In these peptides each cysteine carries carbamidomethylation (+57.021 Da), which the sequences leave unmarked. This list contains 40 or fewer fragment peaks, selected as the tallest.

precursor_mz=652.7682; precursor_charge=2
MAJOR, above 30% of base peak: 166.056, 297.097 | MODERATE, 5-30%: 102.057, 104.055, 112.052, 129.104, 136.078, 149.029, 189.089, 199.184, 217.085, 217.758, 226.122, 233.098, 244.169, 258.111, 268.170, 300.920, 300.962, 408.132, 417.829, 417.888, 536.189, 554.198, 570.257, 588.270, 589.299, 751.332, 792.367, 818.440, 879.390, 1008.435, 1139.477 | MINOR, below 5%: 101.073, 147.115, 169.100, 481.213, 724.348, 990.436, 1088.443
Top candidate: SENKEYQEMM[Oxidation], probability 99%
Modified residues: oxidation on M10
Formula: C52H81N13O22S2
Precursor mass error: +12.1 ppm
Cleavages seen: 6 of 9
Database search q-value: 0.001
Source protein: Extracellular electron transfer flavoprotein PplA (pplA, A0AAW9K6Z1)
Species: Carnobacterium maltaromaticum
Cleavage: one end was not made by the enzyme
Residues whose order the peaks leave open: S1-E2, N3-E5
Peaks accounted for: 166.056 y_1+ | 297.097 y_2+ | 217.085 b_2+ | 189.089 a_2+ | 1008.435 b_8+ | 408.132 y_3-H2O+ | 588.270 b_5+ | 233.098 y_2-CH4SO+ | 104.055 immonium M | 751.332 b_6+ | 570.257 b_5-H2O+ | 258.111 int(QE) | 102.057 immonium E | 879.390 b_7+ | 536.189 y_4-H2O+ | 1139.477 b_9+ | 554.198 y_4+ | 136.078 immonium Y | 1088.443 y_8+ | 101.073 immonium Q | 990.436 b_8-H2O+

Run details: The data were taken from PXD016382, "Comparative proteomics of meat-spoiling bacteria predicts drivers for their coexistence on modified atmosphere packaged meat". Conditions of this sample: material: bacterial cells; medium: meat simulation medium; time: exponential growth phase. Protease used: trypsin. Spectra were acquired by HCD fragmentation; the instrument was Q Exactive HF-X.